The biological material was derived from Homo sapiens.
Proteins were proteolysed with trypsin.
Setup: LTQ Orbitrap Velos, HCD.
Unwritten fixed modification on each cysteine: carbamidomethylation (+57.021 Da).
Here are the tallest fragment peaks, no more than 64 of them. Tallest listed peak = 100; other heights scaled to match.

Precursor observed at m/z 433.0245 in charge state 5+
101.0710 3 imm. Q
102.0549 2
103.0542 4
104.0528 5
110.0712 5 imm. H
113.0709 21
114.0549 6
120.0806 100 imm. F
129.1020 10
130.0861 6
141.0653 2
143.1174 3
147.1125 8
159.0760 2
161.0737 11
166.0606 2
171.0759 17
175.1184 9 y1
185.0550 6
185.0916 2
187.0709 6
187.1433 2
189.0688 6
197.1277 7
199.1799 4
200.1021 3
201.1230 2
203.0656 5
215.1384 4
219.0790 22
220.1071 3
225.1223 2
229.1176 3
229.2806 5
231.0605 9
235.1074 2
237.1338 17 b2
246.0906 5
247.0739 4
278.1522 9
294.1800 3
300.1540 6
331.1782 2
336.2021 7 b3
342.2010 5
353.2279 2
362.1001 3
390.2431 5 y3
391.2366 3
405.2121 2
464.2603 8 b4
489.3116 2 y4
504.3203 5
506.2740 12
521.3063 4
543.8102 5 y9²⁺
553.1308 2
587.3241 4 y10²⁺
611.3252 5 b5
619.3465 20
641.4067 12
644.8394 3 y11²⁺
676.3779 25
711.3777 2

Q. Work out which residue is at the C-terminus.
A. Arginine, symbol R.

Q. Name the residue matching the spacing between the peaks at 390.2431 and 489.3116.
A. gap=99.0685; residue=valine (V); residue mass=99.0684

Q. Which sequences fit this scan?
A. VHVQFFDDSPTRGWVSKR
Estimated confidence: very high, 99%

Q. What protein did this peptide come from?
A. DNA mismatch repair protein Msh6 (MSH6, P52701), residues 129 to 146.

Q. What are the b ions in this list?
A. b2, b3, b4 and b5.